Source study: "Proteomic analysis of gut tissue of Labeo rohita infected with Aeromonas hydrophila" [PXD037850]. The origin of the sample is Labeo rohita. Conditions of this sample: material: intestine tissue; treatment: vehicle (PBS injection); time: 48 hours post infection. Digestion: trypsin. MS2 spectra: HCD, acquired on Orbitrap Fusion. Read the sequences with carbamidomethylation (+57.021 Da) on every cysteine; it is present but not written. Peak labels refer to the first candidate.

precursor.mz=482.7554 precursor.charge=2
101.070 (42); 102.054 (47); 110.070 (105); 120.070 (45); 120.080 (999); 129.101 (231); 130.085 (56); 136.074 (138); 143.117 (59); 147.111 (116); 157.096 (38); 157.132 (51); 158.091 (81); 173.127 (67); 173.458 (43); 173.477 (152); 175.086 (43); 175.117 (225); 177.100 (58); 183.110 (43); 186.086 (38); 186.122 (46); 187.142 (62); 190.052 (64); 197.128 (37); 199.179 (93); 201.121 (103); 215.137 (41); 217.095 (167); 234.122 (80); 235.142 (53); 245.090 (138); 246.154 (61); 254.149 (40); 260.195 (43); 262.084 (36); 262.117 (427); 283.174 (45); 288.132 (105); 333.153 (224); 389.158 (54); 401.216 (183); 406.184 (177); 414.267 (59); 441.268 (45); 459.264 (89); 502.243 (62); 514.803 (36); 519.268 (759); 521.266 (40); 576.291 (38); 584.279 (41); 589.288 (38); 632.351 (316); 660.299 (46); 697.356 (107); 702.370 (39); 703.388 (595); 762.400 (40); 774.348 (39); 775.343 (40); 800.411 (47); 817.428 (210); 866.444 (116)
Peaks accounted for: 175.117: y1 +R; 246.154: y2 +A; 406.184: y3 +C; 519.268: y4 +L; 632.351: y5 +I; 703.388: y6 +A; 817.428: y7 +N; 262.117: b2 +FN; 333.153: b3 +A; 158.091: y1-NH3; 389.158: y3-NH3; 502.243: y4-NH3; 245.090: b2-NH3; 234.122: a2; 186.086: int. NA; 120.080: immonium F
Top hit: FNAILCAR 0.99
Modifications: only the fixed ones; Share of listed intensity explained: 57%; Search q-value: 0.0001